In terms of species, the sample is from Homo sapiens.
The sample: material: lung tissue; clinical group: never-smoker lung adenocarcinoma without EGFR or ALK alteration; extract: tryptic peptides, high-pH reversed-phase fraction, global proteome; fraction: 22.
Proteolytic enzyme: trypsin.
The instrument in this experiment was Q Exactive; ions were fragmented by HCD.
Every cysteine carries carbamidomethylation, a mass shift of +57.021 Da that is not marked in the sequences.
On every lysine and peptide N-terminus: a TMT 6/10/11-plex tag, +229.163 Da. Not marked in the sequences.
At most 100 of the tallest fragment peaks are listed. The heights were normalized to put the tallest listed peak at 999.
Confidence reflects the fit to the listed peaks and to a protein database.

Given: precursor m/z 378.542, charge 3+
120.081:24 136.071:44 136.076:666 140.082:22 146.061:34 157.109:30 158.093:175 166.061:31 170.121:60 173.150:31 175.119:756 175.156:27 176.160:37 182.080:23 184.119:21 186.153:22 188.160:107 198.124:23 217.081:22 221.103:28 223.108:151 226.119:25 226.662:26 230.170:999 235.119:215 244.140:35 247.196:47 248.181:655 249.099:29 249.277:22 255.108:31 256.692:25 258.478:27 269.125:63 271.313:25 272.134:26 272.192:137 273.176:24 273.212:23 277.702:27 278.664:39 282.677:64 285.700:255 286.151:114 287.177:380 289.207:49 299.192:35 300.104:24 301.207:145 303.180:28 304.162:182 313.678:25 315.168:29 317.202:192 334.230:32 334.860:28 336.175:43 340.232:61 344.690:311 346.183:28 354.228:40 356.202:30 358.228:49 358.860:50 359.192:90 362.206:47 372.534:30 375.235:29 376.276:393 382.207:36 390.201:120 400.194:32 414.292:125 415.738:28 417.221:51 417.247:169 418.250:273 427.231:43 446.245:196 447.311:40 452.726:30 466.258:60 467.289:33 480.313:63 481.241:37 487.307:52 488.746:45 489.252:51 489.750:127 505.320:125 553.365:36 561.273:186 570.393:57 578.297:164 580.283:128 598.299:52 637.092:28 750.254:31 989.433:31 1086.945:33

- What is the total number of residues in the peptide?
  Its length is 7 residues.

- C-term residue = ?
  Arginine (R)

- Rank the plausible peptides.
  SEDRLER, 99%

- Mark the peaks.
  {"tag ion": 230.170, "y1": 175.119, "y4²⁺": 287.177, "y5²⁺": 344.690, "a2": 418.250, "b2": 446.245, "b1": 317.202, "b3": 561.273, "y2": 304.162, "y1-NH3": 158.093, "y3": 417.247, "y2-H2O": 286.151, "b4²⁺": 359.192, "a1": 289.207, "y5-NH3²⁺": 336.175, "y4-NH3²⁺": 278.664, "y1-H2O": 157.109}